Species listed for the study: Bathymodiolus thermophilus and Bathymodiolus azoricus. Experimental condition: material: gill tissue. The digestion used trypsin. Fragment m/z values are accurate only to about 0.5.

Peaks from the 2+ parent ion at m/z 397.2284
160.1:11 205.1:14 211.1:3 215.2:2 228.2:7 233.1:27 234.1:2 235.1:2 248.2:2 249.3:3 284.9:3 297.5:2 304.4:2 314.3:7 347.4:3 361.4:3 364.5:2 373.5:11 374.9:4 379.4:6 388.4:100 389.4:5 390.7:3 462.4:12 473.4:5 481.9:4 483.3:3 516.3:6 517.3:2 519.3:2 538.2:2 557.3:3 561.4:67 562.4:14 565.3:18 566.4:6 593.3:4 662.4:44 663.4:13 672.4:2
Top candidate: MTVTLTK
Confidence in the match: 98%
Modified residues: none
Elemental formula: C34H64N8O11S
Error: +0.9 ppm
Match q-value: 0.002
Precursor neutral mass: 792.442 Da
Order taken from the database: T6-K7
Ion assignments: 205.1 a2, 215.2 b2-H2O, 233.1 b2, 248.2 y2, 314.3 b3-H2O, 361.4 y3, 388.4 precursor-H2O 2+, 462.4 y4, 561.4 y5, 562.4 y5 isotope, 662.4 y6, 663.4 y6 isotope